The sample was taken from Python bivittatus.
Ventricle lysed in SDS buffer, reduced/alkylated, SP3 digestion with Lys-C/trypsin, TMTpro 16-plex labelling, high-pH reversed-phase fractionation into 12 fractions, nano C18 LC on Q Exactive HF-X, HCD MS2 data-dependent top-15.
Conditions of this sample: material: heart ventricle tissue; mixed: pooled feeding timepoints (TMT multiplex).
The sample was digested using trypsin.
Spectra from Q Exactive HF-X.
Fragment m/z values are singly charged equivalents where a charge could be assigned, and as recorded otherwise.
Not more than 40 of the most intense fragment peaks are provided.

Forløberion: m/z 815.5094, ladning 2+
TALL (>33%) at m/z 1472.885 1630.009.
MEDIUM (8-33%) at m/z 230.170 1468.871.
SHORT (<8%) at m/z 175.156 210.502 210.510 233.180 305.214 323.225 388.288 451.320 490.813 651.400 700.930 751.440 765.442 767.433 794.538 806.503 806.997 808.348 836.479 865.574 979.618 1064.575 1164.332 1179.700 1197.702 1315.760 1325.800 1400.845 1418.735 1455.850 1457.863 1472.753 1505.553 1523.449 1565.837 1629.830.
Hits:
  [+304.2071]-GK[+304.2071]ANAEK[+304.2071]	90%
PTMs: a TMTpro tag on the N-terminus, a TMTpro tag on K2 and a TMTpro tag on K7; Calculated monoisotopic mass: 1629.0031 Da; Intensity explained: 46%; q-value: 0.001; Protein match: Myosin heavy chain, cardiac muscle isoform isoform X3 (LOC103050634, A0A9F2QWV4); Protein positions: 1331-1337
Ion assignments: cleaved tag = 305.214; y1 = 451.320; y3 = 651.400; y4 = 765.442; b2 = 794.538; p-H2O²⁺ = 806.503; p-NH3²⁺ = 806.997; y5 = 836.479; b3 = 865.574; b4 = 979.618; b6 = 1179.700; p = 1630.009